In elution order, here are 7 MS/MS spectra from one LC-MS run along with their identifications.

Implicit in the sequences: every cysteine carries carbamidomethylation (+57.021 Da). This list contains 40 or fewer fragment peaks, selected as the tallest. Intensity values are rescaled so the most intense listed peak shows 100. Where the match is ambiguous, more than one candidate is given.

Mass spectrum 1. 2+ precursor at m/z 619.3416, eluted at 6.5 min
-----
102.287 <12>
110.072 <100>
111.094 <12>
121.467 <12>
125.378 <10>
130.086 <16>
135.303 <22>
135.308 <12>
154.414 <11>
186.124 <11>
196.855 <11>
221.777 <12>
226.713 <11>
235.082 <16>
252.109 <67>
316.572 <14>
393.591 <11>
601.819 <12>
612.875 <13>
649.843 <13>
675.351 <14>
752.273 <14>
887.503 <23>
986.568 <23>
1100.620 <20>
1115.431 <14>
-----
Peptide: HNVIVGRNGSGK
Chance of being right: 0.90
Calculated monoisotopic mass: 1236.6687 Da | Precursor error: -0.1 ppm | Explained intensity: 57% | Taxon: Mus musculus
Ions assigned:
* 110.072 = imm. H
* 130.086 = y1-17
* 186.124 = y2-18
* 235.082 = b2-17
* 252.109 = b2
* 675.351 = y7
* 887.503 = y9
* 986.568 = y10
* 1100.620 = y11

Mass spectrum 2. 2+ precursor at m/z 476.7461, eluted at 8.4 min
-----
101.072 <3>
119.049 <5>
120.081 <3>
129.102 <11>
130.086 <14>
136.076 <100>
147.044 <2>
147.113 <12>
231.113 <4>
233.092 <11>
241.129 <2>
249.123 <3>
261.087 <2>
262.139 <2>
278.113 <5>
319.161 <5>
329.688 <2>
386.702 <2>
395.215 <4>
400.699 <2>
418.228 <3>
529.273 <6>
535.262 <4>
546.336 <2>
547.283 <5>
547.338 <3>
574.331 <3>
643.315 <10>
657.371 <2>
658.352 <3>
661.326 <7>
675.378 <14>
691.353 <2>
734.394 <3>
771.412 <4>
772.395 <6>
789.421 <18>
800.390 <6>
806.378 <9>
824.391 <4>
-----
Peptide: YNTRVGDK
Chance of being right: 0.99
Calculated monoisotopic mass: 951.4774 Da | Precursor error: +0.3 ppm | Explained intensity: 73%
Ions assigned:
* 129.102 = y1-18
* 130.086 = y1-17
* 136.076 = imm. Y
* 147.113 = y1
* 261.087 = b2-17
* 262.139 = y2
* 278.113 = b2
* 319.161 = y3
* 386.702 = y7-17^2+
* 395.215 = y7^2+
* 418.228 = y4
* 535.262 = b4
* 574.331 = y5
* 657.371 = y6-18
* 658.352 = y6-17
* 675.378 = y6
* 691.353 = b6
* 771.412 = y7-18
* 772.395 = y7-17
* 789.421 = y7
* 806.378 = b7

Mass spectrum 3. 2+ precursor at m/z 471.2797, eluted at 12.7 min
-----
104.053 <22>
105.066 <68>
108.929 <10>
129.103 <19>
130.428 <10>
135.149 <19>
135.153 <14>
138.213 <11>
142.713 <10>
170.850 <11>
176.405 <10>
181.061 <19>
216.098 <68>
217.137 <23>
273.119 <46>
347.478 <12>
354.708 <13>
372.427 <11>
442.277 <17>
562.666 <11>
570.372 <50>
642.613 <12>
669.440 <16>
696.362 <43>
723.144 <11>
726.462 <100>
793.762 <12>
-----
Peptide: SQGVGPIRK
Chance of being right: 0.90
Calculated monoisotopic mass: 940.5454 Da | Precursor error: -0.6 ppm | Explained intensity: 45% | Taxon: Mus musculus
Ions assigned:
* 129.103 = y1-18
* 216.098 = b2
* 273.119 = b3
* 570.372 = y5
* 669.440 = y6
* 726.462 = y7

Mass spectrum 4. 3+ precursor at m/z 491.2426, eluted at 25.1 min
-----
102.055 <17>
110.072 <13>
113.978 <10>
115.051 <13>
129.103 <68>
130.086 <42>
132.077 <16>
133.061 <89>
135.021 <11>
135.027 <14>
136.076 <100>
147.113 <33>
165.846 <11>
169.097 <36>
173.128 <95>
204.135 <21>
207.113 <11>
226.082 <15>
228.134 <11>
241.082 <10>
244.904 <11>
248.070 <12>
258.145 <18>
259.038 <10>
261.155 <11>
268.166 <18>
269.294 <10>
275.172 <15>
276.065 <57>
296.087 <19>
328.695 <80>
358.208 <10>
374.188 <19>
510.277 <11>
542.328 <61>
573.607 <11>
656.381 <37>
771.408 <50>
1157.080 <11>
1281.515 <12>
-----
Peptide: NQEESIDARAPGGK
Chance of being right: 0.90
Calculated monoisotopic mass: 1470.7063 Da | Precursor error: -0.2 ppm | Explained intensity: 34% | Taxon: Mus musculus
Ions assigned:
* 102.055 = imm. E
* 129.103 = y1-18
* 130.086 = y1-17
* 147.113 = y1
* 204.135 = y2
* 226.082 = b2-17
* 261.155 = y3
* 328.695 = y7^2+
* 358.208 = y4
* 656.381 = y7
* 771.408 = y8

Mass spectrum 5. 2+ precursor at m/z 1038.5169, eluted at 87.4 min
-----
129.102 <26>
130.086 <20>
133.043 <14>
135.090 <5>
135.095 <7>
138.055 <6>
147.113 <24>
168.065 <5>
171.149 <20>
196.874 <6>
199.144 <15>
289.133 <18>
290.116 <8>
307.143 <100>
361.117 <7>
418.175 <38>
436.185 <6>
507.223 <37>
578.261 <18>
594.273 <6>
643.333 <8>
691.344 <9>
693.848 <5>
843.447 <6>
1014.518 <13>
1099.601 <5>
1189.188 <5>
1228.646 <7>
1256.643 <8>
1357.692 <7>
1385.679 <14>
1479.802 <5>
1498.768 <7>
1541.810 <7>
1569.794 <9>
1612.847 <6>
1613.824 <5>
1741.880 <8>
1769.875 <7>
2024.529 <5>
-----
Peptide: VVGCARTVGNIEELAAECK
Chance of being right: 0.99
Calculated monoisotopic mass: 2075.0140 Da | Precursor error: +2.5 ppm | Explained intensity: 87% | Taxon: Mus musculus
Ions assigned:
* 129.102 = y1-18
* 130.086 = y1-17
* 133.043 = imm. C(cam)
* 147.113 = y1
* 171.149 = a2
* 199.144 = b2
* 289.133 = y2-18
* 290.116 = y2-17
* 307.143 = y2
* 361.117 = int AEC
* 418.175 = y3-18
* 436.185 = y3
* 507.223 = y4
* 578.261 = y5
* 643.333 = b6
* 691.344 = y6
* 843.447 = b8
* 1014.518 = b10
* 1228.646 = a12
* 1256.643 = b12
* 1357.692 = a13
* 1385.679 = b13
* 1498.768 = b14
* 1541.810 = a15
* 1569.794 = b15
* 1741.880 = a17
* 1769.875 = b17

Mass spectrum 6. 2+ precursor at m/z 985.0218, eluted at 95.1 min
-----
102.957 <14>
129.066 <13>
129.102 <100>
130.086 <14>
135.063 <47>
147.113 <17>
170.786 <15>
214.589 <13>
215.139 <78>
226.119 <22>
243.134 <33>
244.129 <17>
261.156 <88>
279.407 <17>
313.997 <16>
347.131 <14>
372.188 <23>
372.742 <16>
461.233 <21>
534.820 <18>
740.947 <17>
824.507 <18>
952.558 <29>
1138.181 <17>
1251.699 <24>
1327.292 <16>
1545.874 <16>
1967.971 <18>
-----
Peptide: ELLAQRLQGLEQEAENK
Chance of being right: 0.90
Calculated monoisotopic mass: 1968.0276 Da | Precursor error: +0.7 ppm | Explained intensity: 59% | Taxon: Mus musculus
Ions assigned:
* 129.102 = y1-18
* 130.086 = y1-17
* 147.113 = y1
* 215.139 = a2
* 243.134 = b2
* 244.129 = y2-17
* 261.156 = y2
* 372.188 = y3-18
* 461.233 = y4
* 952.558 = b8
* 1251.699 = b11

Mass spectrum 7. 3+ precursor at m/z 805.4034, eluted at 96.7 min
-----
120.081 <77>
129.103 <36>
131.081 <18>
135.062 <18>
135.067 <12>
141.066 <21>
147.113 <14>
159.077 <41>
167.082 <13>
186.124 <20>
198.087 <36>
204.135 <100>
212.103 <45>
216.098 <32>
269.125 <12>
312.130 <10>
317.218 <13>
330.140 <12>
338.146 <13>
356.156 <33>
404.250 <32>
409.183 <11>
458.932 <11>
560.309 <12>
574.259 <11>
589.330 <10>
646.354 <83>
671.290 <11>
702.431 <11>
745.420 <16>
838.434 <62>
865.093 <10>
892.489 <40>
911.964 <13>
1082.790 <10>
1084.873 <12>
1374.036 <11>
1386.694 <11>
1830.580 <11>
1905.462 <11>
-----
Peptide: ASAGSAFFPGRCAEIFVGGQSIGK
Chance of being right: 0.90
Calculated monoisotopic mass: 2413.1849 Da | Precursor error: +1.5 ppm | Explained intensity: 81% | Taxon: Mus musculus
Ions assigned:
* 120.081 = imm. F
* 129.103 = y1-18
* 131.081 = a2
* 141.066 = b2-18
* 147.113 = y1
* 159.077 = b2
* 186.124 = y2-18
* 198.087 = int QS-18
* 204.135 = y2
* 212.103 = b3-18
* 216.098 = int QS
* 269.125 = b4-18
* 317.218 = y3
* 330.140 = int GGQS
* 356.156 = b5-18
* 404.250 = y4
* 574.259 = b7-18
* 589.330 = y6
* 646.354 = y7
* 671.290 = int PGRCAE
* 745.420 = y8
* 838.434 = y16^2+
* 892.489 = y9
* 911.964 = y17^2+

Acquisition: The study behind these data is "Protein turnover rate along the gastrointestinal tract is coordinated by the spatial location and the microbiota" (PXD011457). Biological source: Mus musculus. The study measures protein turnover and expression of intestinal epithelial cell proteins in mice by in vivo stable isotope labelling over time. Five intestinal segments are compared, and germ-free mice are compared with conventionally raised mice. Cleavage enzyme: trypsin. Peptides were fragmented with HCD.